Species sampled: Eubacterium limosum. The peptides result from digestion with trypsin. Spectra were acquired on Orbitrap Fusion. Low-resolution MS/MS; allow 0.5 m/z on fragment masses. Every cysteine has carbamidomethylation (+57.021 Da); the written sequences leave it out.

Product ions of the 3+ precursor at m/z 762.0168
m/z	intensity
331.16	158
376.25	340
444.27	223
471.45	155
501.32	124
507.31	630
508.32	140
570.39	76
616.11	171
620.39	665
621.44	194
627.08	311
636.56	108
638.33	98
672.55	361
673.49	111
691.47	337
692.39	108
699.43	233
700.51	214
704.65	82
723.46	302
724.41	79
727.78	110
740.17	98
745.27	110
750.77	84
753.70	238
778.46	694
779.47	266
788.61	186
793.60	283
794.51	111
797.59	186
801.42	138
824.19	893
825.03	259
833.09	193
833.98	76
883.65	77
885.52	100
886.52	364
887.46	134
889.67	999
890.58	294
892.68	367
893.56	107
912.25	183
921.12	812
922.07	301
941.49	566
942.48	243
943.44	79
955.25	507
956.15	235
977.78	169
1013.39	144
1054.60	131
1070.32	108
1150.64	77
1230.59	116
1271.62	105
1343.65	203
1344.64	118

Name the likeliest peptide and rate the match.
VACIGPTGEQGCLYSAIMNDK
Reliability: very strong, 99%
Also possible: none found

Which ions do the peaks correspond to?
b3 (331.16) | y3 (376.25) | b4 (444.27) | y8^2 (471.45) | b5 (501.32) | y4 (507.31) | y4 M+1 (508.32) | a6 (570.39) | b12^2 (616.11) | y5 (620.39) | y5 M+1 (621.44) | y11^2 (636.56) | b13^2 (672.55) | y6 (691.47) | y6 M+1 (692.39) | b7 (699.43) | y7 (778.46) | y7 M+1 (779.47) | b15-H2O^2 (788.61) | y14^2 (793.60) | b15^2 (797.59) | b16-H2O^2 (824.19) | b16^2 (833.09) | y16-H2O^2 (883.65) | b9 (885.52) | b17^2 (889.67) | y16^2 (892.68) | y17^2 (921.12) | y8 (941.49) | y8 M+1 (942.48) | b18^2 (955.25) | y18^2 (977.78) | y9 (1054.60) | b12 (1230.59) | y11 (1271.62) | b13 (1343.65) | b13 M+1 (1344.64)

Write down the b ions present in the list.
b3, b4, b5, b7, b9, b12, b13, b15, b16, b17 and b18.

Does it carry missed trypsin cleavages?
Missed sites: 0.

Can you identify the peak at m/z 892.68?
It is y16^2 at m/z 892.68: the last 16 residues (PTGEQGCLYSAIMNDK), charge 2+.

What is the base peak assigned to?
m/z 889.67 is due to b17^2, that is, the first 17 residues (VACIGPTGEQGCLYSAI), charge 2+.